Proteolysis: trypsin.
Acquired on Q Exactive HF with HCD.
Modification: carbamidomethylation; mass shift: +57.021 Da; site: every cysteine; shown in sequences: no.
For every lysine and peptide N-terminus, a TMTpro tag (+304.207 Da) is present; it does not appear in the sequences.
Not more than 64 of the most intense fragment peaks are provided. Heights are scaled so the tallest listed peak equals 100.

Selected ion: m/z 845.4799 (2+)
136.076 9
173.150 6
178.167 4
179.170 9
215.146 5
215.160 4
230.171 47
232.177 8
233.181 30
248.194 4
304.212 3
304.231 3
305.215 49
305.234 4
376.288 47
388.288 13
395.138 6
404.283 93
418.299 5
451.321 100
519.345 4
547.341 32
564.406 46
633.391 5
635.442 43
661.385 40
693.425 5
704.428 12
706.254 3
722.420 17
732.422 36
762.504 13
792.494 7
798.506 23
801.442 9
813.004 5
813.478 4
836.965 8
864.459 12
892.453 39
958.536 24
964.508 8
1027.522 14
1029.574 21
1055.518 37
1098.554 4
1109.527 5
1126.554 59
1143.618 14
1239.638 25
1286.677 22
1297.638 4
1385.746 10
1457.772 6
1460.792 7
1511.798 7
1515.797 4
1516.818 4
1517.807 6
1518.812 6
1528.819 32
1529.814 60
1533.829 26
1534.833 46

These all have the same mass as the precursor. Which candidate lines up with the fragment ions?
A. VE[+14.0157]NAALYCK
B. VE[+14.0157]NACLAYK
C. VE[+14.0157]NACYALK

VE[+14.0157]NACYALK, candidate C. Number of matched b and y ions: 10 for A, 12 for B and 16 for C.

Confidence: fairly high
Assignments:
ion	m/z
immonium Y	136.08
whole tag	305.22
a1	376.29
internal-ACY	395.14
b1	404.28
y1	451.32
a2	519.35
b2	547.34
y2	564.41
a3	633.39
y3	635.44
b3	661.39
a4	704.43
b4	732.42
y4	798.51
parent-NH3²⁺	836.97
a5	864.46
b5	892.45
y5	958.54
a6	1027.52
y6	1029.57
b6	1055.52
a7	1098.55
b7-NH3	1109.53
b7	1126.55
y7	1143.62
b8	1239.64
y8	1286.68